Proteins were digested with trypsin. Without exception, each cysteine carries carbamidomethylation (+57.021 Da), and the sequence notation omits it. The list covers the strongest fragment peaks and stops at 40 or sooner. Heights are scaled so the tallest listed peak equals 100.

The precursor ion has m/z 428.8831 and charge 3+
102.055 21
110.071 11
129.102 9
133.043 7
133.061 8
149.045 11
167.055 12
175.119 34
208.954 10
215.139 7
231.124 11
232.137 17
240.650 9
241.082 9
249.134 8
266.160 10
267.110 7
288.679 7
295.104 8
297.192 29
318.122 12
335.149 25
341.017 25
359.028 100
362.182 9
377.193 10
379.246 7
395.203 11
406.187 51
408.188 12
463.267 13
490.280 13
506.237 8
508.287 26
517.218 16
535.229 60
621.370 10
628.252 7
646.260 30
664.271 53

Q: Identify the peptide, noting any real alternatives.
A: KHELLEEACR
ID confidence: near certain

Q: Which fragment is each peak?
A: y1 at 175.119, y2 at 335.149, y3 at 406.187, y4 at 535.229, y5 at 664.271, b2 at 266.160, b3 at 395.203, b4 at 508.287, b5 at 621.370, y2-NH3 at 318.122, y4-H2O at 517.218, y5-H2O at 646.260, b2-NH3 at 249.134, b3-H2O at 377.193, b4-H2O at 490.280, int(HE) at 267.110, imm. E at 102.055, imm. H at 110.071, imm. C(cam) at 133.043

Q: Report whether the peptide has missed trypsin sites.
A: 1 (after K1).

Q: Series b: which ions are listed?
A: b2, b3, b4 and b5.